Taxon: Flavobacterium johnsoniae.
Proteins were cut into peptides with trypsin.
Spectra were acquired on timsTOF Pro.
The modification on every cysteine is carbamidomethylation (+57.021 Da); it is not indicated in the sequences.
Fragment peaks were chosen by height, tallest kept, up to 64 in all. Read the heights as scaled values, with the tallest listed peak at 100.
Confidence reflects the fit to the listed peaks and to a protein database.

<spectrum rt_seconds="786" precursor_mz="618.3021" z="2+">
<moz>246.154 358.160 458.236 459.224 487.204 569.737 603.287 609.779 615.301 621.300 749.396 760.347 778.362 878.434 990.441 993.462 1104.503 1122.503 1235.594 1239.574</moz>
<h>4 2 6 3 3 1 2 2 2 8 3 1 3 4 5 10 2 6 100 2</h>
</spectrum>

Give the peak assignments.
246.15: y2
358.16: b3
458.24: y4
487.20: b4
603.29: y5-H2O
609.78: prec-NH3^2+
615.30: b5
621.30: y5
749.40: y6
760.35: b6-H2O
778.36: b6
878.43: y7
990.44: b8
993.46: y8
1104.50: y9-H2O
1122.50: y9
1235.59: prec

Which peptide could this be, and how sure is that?
LEDEKYPDAR (near certain)

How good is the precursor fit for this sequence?
The m/z should be 618.2988 in theory, so the error is +5.4 ppm.

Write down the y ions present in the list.
y2, y4, y5, y6, y7, y8 and y9.

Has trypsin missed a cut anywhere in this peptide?
The count is 1, after K5.

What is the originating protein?
Glyceraldehyde-3-phosphate dehydrogenase (SAMN05444388_102659, A0A1M5JR67), residues 102 to 111; the same sequence is also encoded elsewhere (other genes: 1).